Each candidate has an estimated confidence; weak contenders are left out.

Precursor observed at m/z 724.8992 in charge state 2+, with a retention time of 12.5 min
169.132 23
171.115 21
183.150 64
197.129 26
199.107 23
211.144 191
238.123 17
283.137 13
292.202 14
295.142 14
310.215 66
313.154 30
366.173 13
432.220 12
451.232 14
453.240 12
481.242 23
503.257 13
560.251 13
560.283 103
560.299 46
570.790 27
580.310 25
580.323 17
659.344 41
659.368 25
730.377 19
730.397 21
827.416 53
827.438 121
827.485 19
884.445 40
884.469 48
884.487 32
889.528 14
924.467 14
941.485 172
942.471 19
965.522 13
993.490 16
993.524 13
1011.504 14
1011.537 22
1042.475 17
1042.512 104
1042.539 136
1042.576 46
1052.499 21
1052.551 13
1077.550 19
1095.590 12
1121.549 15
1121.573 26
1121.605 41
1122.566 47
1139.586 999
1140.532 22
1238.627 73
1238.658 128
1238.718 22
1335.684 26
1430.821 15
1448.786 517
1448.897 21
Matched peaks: 171.12 is int. AV; 183.15 is a(2); 197.13 is int. PV; 199.11 is int. PT; 211.14 is b(2); 292.20 is b(3)-H2O; 310.22 is b(3); 313.15 is int. PTGG; 432.22 is y(3); 481.24 is int. PTGGPA; 503.26 is y(4); 560.28 is y(5); 659.34 is y(6); 730.38 is y(7); 827.44 is y(8); 884.47 is y(9); 889.53 is b(10); 924.47 is y(10)-NH3; 941.49 is y(10); 1042.54 is y(11); 1121.57 is y(12)-H2O; 1122.57 is y(12)-NH3; 1139.59 is y(12); 1238.66 is y(13); 1335.68 is y(14); 1448.79 is precursor
Call: LPVPTGGPAVGAREQ (0.99)
Formula: C63H105N19O20
Precursor mass error: +3.8 ppm
Bonds covered: 12 of 14
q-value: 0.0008
Precursor neutral mass: 1447.784 Da

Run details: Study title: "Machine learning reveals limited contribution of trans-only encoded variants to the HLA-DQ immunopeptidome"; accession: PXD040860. Sample origin: Homo sapiens. Sample details: run type: fraction series; strain: IHW09090; material: HLA-homozygous B lymphoblastoid cells; medium: RPMI with 15% fetal bovine serum and sodium pyruvate; extract: HLA-DQ-bound peptides (SPVL3 antibody affinity eluate); fraction: RP-HPLC fraction 18. The experiment did not involve protease digestion of the sample. Spectrometer: TripleTOF 5600.